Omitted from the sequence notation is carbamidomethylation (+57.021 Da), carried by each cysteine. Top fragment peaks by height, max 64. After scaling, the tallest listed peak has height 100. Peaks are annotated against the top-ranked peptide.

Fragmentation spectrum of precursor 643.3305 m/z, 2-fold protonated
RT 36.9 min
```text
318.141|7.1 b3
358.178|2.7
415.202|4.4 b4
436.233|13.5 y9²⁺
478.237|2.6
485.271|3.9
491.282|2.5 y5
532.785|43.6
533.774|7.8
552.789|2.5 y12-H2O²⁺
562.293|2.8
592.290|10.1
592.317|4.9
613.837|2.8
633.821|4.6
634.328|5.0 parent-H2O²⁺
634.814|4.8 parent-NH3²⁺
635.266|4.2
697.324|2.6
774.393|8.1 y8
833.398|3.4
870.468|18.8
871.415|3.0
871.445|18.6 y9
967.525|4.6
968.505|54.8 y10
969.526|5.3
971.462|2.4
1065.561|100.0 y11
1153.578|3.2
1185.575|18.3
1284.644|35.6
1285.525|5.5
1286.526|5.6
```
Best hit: YGPPPPAN[Deamidated]STGVK
How sure: fair
Neutral mass: 1284.646 Da

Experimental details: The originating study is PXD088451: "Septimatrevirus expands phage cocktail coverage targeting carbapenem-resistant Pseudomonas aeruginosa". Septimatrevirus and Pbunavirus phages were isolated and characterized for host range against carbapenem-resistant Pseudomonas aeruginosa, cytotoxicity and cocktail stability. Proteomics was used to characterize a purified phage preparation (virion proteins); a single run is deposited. Proteins were cut into peptides with trypsin. Analysis was carried out on timsTOF HT.